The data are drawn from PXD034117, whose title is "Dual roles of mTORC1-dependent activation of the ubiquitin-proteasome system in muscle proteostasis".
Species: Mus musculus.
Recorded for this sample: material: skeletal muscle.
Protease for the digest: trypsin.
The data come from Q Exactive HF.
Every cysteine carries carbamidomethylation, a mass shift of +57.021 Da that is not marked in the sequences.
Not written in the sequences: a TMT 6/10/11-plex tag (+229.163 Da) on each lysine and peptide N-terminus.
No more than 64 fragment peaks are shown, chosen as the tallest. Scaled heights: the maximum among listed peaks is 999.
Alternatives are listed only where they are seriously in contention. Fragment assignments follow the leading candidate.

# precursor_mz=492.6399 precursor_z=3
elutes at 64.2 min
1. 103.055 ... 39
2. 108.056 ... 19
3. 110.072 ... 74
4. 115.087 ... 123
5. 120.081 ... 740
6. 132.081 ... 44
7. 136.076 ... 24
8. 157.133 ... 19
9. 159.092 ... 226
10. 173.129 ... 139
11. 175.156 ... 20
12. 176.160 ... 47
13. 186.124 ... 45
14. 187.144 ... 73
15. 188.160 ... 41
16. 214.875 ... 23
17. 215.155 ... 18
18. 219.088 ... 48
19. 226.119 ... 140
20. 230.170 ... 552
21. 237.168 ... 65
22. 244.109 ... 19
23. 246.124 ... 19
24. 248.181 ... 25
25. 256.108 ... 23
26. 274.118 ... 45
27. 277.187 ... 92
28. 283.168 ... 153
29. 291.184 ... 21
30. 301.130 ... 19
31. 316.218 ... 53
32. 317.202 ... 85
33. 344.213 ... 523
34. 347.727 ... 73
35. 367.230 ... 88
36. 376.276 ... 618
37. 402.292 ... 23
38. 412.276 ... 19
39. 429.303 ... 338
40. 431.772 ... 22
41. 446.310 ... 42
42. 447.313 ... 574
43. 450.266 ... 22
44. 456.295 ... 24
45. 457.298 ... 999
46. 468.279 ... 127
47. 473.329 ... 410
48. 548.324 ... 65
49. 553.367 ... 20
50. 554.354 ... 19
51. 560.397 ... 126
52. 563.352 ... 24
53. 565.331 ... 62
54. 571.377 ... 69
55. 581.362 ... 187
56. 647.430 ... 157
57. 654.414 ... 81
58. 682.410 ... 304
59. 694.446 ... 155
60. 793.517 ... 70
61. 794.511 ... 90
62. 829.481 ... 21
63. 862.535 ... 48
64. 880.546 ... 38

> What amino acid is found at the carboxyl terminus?
The residue is lysine (K).

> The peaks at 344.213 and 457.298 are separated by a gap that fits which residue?
Taking the difference yields 113.085, in agreement with leucine or isoleucine (L/I), residue mass 113.084.

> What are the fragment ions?
376.276 y1 +K, 447.313 y2 +A, 560.397 y3 +L, 647.430 y4 +S, 344.213 b1 +N, 457.298 b2 +I, 554.354 b3 +P, 682.410 b4 +Q, 829.481 b5 +F, 316.218 a1, 429.303 a2, 654.414 a4, 226.119 int PQ, 120.081 immonium F, 230.170 cleaved tag

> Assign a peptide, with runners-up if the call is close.
NIPQFSLAK, secure, 99%
Further peaks fit a co-eluting peptide: HTIIVSWGGVNVPK/4 at m/z 492.05, with 468.279 b2, 473.329 y2, 581.362 b3, 694.446 b4, 793.517 b5, 880.546 b6